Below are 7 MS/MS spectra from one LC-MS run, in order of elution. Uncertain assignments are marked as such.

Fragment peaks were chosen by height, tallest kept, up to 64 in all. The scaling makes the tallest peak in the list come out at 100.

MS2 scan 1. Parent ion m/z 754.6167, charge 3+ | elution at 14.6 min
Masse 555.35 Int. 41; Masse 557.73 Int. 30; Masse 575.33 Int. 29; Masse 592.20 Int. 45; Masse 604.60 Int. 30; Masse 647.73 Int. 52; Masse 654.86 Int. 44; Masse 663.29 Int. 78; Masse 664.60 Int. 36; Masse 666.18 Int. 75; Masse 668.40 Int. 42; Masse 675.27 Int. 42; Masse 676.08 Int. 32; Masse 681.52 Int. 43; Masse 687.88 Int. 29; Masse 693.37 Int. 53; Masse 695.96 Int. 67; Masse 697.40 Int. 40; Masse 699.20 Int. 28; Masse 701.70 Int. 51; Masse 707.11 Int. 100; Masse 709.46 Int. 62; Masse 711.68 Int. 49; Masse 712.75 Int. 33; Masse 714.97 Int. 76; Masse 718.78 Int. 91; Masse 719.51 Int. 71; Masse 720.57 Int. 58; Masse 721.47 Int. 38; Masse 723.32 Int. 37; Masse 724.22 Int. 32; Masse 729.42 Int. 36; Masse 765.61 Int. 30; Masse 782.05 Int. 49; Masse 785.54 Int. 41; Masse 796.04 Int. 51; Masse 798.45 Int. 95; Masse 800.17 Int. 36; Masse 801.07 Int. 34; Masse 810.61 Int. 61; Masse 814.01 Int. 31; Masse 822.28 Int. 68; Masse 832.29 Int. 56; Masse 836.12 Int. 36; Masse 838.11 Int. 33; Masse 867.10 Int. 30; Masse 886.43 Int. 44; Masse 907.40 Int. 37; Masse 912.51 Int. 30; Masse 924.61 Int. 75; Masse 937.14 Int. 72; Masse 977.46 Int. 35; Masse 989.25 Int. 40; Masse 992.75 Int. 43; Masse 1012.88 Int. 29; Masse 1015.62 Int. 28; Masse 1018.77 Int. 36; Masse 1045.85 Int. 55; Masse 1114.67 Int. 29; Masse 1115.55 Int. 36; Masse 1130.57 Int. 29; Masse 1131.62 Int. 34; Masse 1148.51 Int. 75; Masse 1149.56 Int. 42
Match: KC(+57.02)C(+57.02)YDGAC(+57.02)VN(-17.03)NDETC(+57.02)EQR - 0.20; else KC(+57.02)C(+57.02)YDGAC(+57.02)VNN(-17.03)DETC(+57.02)EQR - 0.20; else something else - 0.60
What each peak is for the first candidate: b11^2+ = 663.29 | y9 = 1148.51 | y7 = 937.14 | y6 = 822.28 | y5 = 693.37 | y4 = 592.20 | y9 iso1 = 1149.56 | b13^2+ = 785.54 | y15^2+ = 907.40 | b9^2+ = 557.73 | a5 = 699.20

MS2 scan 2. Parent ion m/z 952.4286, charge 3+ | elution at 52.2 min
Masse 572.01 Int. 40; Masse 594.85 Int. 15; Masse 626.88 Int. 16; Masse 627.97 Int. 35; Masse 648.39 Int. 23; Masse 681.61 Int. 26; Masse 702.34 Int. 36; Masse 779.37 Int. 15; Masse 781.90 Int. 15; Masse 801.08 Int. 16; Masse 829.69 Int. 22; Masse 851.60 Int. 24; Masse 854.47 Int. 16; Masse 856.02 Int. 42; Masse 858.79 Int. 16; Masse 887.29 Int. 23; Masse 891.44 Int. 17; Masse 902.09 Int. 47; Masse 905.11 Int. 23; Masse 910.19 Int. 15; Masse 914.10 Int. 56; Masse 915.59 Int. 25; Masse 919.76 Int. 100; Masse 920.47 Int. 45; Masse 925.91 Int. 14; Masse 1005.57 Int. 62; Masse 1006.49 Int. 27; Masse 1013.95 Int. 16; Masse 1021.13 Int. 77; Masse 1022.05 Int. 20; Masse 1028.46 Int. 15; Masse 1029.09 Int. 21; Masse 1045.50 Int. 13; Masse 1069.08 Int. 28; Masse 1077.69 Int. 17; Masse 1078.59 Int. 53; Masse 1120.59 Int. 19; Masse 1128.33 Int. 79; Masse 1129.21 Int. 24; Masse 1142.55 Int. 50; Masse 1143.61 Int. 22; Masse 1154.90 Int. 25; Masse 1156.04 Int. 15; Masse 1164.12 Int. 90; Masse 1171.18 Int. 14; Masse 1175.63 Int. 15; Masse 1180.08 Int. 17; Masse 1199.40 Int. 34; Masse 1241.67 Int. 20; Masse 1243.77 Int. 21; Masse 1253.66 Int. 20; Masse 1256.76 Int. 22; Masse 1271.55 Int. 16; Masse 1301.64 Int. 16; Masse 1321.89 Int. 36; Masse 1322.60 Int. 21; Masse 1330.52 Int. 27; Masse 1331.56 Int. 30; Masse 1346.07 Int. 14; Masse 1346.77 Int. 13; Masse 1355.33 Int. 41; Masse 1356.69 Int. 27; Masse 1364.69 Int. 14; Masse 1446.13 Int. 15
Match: VPFDAATLHTSTAMAAQHGMDDD(-18.01)GTGQK - 0.15; else VPFDAATLHTSTAMAAQHGMDD(-18.01)DGTGQK - 0.15; else VPFDAATLHTSTAMAAQHGMDDDGT(-18.01)GQK - 0.05; else something else - 0.65
What each peak is for the first candidate: y27^3+ = 919.76 | y22^2+ = 1128.33 | y20^2+ = 1021.13 | y10 = 1005.57 | y11 = 1142.55 | y18^2+ = 902.09 | b27^2+ = 1355.33 | y11^2+ = 572.01 | y7 or b7 = 702.34 | y24^2+ = 1199.40 | y10 iso1 = 1006.49 | y26^2+ = 1330.52 | y26^3+ = 887.29 | y25^2+ = 1256.76 | y11 iso1 = 1143.61 | b12 = 1241.67 | b25-H2O^2+ or y12-NH3 = 1253.66 | y21^2+ or b21^2+ = 1077.69 | y17^2+ = 858.79 | b18^2+ = 925.91

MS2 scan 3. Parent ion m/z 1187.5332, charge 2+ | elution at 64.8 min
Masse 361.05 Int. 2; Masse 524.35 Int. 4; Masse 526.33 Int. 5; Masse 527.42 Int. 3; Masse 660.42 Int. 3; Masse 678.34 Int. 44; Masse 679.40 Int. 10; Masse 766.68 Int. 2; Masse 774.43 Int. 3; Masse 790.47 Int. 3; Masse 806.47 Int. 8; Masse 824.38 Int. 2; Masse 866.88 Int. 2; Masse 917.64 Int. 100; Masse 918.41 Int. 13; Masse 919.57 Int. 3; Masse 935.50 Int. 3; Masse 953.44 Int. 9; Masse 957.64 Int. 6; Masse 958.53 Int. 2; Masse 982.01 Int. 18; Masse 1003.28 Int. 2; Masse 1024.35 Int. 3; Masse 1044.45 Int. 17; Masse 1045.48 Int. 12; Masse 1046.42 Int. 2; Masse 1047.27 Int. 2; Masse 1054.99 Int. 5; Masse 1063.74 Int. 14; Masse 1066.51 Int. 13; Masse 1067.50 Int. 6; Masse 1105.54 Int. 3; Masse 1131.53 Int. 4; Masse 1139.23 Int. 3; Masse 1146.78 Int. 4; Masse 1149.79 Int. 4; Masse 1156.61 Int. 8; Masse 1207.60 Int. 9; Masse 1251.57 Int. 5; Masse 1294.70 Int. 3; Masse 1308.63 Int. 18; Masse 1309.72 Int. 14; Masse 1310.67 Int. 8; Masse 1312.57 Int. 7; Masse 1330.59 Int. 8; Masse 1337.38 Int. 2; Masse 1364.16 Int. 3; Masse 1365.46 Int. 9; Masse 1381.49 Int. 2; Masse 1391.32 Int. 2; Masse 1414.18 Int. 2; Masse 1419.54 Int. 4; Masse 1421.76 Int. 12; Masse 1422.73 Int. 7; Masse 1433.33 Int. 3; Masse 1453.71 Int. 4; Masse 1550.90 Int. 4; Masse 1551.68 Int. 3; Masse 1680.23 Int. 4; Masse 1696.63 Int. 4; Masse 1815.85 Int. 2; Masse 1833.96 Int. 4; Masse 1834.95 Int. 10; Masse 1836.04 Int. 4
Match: TFYEPGEEITYSC(+47.98)KPGYVSR - 0.90
PTMs: trioxidation on C13
Explained intensity: 69%
From protein: Beta-2-glycoprotein 1 (APOH, P02749)
What each peak is: y16^2+ = 917.64 | y6 = 678.34 | y17^2+ = 982.01 | y11 = 1308.63 | y9 = 1044.45 | y18^2+ = 1063.74 | y11 iso1 = 1309.72 | b9 = 1066.51 | y9 iso1 = 1045.48 | y12 = 1421.76 | y6 iso1 = 679.40 | y10 = 1207.60 | b8 = 953.44 | y7 = 806.47 | b11 = 1330.59 | b11-H2O = 1312.57 | y12 iso1 = 1422.73 | b9 iso1 = 1067.50 | y16 = 1833.96 | y4 = 524.35 | b14 = 1696.63 | b8-H2O = 935.50 | y6-H2O = 660.42 | y16-H2O = 1815.85 | b7 = 824.38

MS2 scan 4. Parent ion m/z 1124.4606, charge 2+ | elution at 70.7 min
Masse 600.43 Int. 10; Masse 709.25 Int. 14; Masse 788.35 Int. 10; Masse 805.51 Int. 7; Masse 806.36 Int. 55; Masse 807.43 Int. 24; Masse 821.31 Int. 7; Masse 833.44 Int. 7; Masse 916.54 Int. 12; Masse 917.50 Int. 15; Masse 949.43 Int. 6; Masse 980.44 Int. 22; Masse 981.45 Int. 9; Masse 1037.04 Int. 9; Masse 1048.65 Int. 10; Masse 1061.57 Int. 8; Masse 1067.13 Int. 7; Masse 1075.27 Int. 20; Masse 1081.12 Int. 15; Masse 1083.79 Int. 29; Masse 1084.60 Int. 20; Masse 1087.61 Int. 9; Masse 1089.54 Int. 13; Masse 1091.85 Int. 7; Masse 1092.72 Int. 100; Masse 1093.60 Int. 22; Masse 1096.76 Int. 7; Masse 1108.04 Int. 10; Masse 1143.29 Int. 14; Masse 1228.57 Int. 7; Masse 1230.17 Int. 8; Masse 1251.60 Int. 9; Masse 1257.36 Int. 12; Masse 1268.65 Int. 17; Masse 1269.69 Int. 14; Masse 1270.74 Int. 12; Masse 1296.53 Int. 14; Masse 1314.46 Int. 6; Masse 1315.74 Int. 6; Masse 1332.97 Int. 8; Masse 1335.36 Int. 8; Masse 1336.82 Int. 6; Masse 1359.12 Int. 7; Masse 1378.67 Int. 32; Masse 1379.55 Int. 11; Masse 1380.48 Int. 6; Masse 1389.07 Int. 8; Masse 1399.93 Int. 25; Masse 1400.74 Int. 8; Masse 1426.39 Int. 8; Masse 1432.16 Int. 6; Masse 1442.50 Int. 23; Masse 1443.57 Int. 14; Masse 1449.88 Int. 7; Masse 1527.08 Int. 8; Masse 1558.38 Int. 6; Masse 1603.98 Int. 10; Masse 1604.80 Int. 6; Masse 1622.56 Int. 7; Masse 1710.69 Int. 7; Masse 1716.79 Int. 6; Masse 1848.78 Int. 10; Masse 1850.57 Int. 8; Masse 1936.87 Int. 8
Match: (+27.99)-M(+15.99)HSMNGFMYGNQPGLTMC(+57.02)K - 0.80; else (+27.99)-MHSM(+15.99)NGFMYGNQPGLTMC(+57.02)K - 0.05; else something else - 0.15
From protein: Ceruloplasmin (CP, P00450)
What each peak is for the first candidate: y7 = 806.36 | y7 iso1 = 807.43 | b12 = 1442.50 | b8 = 980.44 | y11 = 1268.65 | y8-NH3 = 917.50 | b9 = 1143.29 | y11 iso1 = 1269.69 | y6 = 709.25 | b12 iso1 = 1443.57 | b11-H2O = 1296.53 | y7-H2O = 788.35 | y16 = 1848.78 | y9 = 1048.65 | y11-NH3 = 1251.60 | b8 iso1 = 981.45 | y10-H2O = 1087.61 | y18^2+ = 1037.04 | a7 = 821.31 | b11 = 1314.46

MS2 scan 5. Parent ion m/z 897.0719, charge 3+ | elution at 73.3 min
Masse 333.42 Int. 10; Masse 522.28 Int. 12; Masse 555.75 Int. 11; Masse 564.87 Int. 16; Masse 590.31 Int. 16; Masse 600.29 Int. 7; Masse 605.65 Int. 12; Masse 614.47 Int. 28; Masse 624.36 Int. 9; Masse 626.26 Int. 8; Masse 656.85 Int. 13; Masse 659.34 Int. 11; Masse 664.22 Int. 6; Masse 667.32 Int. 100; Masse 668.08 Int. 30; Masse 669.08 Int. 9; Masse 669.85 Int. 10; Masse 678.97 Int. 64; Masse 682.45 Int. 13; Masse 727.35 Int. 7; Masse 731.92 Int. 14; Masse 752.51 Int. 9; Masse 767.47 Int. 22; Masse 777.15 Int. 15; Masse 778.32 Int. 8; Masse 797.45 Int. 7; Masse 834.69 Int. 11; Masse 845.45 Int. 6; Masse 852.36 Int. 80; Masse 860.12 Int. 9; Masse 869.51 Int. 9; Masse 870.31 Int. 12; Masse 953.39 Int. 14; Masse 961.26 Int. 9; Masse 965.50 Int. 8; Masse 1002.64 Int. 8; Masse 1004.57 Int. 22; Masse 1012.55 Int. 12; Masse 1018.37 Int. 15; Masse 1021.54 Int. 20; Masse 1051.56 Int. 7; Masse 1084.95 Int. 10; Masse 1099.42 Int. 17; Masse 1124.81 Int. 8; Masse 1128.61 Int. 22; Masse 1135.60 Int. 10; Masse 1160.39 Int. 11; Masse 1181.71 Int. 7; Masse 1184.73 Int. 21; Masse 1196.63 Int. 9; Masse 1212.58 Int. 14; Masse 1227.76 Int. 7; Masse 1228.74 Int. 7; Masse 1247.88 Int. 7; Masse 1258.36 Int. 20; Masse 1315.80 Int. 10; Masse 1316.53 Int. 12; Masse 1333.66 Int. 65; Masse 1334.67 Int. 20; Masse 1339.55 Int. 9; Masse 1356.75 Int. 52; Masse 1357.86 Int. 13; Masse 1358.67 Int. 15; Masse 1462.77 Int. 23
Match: HQPQEFPTYVEPTND(-18.01)EIC(+57.02)EAFR - 0.65; else HQPQEFPTYVEPTNDE(-18.01)IC(+57.02)EAFR - 0.10; else something else - 0.25
What each peak is for the first candidate: y11^2+ = 667.32 | y11 = 1333.66 | b11^2+ = 678.97 | b11 = 1356.75 | b10^2+ = 614.47 | y12 = 1462.77 | b9 = 1128.61 | b17^2+ or y8-NH3 = 1004.57 | b6 = 767.47 | b20^2+ = 1184.73 | y8 = 1021.54 | y11 iso1 = 1334.67 | b21^2+ = 1258.36 | b9^2+ = 564.87 | y12^2+ = 731.92 | y20^2+ = 1212.58 | y5 = 682.45 | b11 iso1 = 1357.86 | y4 = 522.28 | b18^2+ = 1084.95 | y9 = 1135.60 | b8 = 965.50 | b12^2+ = 727.35 | b10 = 1227.76 | b10 iso1 = 1228.74

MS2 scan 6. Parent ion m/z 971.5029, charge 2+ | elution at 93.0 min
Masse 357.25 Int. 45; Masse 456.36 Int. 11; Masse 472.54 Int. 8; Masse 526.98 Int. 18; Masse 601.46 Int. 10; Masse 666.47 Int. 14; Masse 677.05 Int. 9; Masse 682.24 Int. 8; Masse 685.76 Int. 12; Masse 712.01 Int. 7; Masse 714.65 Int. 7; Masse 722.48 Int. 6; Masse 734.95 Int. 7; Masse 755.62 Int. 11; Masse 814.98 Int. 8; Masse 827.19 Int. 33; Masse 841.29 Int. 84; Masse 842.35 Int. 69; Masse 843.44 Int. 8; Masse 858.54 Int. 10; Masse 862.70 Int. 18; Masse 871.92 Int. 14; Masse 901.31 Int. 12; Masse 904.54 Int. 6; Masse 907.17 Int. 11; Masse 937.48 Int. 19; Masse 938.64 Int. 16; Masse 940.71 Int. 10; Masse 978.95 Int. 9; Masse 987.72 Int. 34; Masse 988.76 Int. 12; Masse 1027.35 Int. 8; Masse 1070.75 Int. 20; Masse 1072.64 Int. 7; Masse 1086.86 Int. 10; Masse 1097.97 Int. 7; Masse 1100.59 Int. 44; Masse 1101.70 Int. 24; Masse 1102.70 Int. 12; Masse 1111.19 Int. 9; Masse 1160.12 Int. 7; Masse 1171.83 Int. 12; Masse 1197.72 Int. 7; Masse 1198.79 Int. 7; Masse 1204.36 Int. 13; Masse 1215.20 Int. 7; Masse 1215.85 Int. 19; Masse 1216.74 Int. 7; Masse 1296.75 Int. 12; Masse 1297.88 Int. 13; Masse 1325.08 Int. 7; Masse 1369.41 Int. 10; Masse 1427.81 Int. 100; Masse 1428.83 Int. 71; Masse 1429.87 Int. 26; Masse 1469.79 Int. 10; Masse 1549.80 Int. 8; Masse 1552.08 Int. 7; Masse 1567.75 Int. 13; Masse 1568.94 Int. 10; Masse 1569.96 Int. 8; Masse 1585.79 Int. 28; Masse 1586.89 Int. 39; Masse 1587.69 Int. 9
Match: (+27.99)-TC(+57.02)PKPDDLPFSTVVPLK - 0.75; else TC(+57.02)PK(+27.99)PDDLPFSTVVPLK - 0.05; else T(+27.99)C(+57.02)PKPDDLPFSTVVPLK - 0.05
From protein: Beta-2-glycoprotein 1 (APOH, P02749)
What each peak is for the first candidate: y13 = 1427.81 | y13 iso1 = 1428.83 | y3 = 357.25 | y10 = 1100.59 | y9 = 987.72 | y15^2+ = 827.19 | b14 = 1585.79 | y10 iso1 = 1101.70 | y11 = 1215.85 | b8-H2O = 937.48 | b9^2+ = 526.98 | b14-H2O = 1567.75 | y9 iso1 = 988.76 | y4 = 456.36 | y16^2+ = 907.17 | b14-H2O iso1 = 1568.94 | y11-NH3 = 1198.79 | y11-H2O = 1197.72 | y11 iso1 = 1216.74 | y13^2+ = 714.65 | b13-H2O^2+ = 734.95

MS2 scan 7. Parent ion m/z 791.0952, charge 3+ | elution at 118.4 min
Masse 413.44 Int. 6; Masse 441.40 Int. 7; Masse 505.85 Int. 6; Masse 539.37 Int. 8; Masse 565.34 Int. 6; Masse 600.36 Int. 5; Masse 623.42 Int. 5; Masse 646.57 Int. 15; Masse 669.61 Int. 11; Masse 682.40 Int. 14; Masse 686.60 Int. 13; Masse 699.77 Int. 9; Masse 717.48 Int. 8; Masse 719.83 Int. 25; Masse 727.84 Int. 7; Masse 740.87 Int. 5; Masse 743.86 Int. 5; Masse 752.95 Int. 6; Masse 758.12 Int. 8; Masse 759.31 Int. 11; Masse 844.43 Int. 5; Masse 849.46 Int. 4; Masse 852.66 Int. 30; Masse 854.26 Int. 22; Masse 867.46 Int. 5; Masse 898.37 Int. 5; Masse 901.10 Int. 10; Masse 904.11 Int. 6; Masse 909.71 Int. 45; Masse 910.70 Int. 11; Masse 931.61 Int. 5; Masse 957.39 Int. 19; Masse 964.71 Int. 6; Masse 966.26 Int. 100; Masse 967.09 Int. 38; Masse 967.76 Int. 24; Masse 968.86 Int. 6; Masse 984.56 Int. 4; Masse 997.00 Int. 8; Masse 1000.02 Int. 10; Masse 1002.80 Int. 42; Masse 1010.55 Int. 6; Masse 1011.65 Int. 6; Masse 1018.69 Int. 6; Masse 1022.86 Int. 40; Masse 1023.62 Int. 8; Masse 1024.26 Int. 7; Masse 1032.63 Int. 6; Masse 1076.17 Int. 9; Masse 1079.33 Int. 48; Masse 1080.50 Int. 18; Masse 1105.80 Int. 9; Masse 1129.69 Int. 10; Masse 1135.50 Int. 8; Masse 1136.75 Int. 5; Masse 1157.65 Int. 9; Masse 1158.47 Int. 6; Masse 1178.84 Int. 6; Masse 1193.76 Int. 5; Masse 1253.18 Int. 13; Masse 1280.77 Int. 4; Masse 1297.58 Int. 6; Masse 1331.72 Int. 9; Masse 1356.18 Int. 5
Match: unassigned

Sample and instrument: Sample species: Homo sapiens. Plasma proteomics of human participants challenged with wild-type toxigenic or toxin-negative Salmonella Typhi, compared with uninfected baseline samples. The study asks which host proteins are released in response to typhoid toxin during bacteraemia. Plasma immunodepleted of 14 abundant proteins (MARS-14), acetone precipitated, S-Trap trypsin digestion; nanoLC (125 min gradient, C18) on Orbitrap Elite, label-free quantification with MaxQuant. Experimental condition: material: blood plasma, immunodepleted of 14 abundant proteins. The enzyme used for digestion was trypsin. MS/MS on LTQ Orbitrap Elite, fragmentation by CID. The fragment scans are low resolution (about ±0.5 m/z).